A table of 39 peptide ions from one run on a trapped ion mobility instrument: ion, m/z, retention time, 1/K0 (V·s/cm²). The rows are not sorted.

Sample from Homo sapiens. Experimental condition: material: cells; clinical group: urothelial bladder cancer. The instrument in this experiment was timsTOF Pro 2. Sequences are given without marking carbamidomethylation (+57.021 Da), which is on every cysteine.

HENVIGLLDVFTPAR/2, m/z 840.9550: 39.7 min, 1/K0 1.059
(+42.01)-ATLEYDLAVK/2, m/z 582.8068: 27.5 min, 1/K0 0.892
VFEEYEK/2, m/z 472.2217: 13.4 min, 1/K0 0.796
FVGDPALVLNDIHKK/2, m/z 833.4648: 28.1 min, 1/K0 1.144
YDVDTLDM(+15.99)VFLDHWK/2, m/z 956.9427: 40.3 min, 1/K0 1.183
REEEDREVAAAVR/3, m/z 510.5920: 8.8 min, 1/K0 0.791
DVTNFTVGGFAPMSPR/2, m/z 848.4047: 35.7 min, 1/K0 1.034
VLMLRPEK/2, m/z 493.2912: 15.5 min, 1/K0 0.830
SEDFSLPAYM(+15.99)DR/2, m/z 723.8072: 26.3 min, 1/K0 0.951
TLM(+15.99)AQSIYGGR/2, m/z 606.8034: 17.2 min, 1/K0 0.881
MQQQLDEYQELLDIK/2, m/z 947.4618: 36.5 min, 1/K0 1.123
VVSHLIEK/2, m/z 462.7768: 9.6 min, 1/K0 0.808
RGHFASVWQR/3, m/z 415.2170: 14.1 min, 1/K0 0.758
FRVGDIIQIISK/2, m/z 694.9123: 38.6 min, 1/K0 0.954
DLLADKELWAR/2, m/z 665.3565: 30.7 min, 1/K0 0.969
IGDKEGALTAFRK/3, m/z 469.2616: 14.8 min, 1/K0 0.781
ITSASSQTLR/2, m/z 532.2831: 8.9 min, 1/K0 0.827
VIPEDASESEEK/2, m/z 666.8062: 9.9 min, 1/K0 0.910
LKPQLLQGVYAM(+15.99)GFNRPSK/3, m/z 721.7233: 25.8 min, 1/K0 0.965
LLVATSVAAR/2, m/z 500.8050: 19.9 min, 1/K0 0.822
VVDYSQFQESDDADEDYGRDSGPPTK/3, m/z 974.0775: 20.3 min, 1/K0 1.043
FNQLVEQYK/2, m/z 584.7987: 18.8 min, 1/K0 0.885
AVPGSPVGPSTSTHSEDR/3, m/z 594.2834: 10.4 min, 1/K0 0.802
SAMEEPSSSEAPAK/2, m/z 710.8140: 9.3 min, 1/K0 0.929
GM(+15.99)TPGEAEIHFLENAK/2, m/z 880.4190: 28.8 min, 1/K0 1.111
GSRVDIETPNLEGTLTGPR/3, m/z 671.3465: 27.8 min, 1/K0 0.829
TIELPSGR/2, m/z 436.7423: 17.4 min, 1/K0 0.762
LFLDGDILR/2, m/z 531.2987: 36.0 min, 1/K0 0.852
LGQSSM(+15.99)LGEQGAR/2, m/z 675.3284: 10.1 min, 1/K0 0.918
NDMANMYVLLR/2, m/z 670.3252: 35.7 min, 1/K0 0.961
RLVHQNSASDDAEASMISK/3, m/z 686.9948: 11.4 min, 1/K0 0.872
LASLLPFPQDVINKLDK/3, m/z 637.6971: 40.3 min, 1/K0 0.821
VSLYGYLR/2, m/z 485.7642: 29.7 min, 1/K0 0.826
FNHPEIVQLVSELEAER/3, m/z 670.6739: 40.1 min, 1/K0 0.850
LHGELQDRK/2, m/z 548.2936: 5.5 min, 1/K0 0.854
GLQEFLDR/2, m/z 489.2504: 28.6 min, 1/K0 0.797
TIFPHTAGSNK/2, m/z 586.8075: 10.9 min, 1/K0 0.877
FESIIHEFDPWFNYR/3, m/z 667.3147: 41.3 min, 1/K0 0.856
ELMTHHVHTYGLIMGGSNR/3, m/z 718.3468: 19.3 min, 1/K0 0.939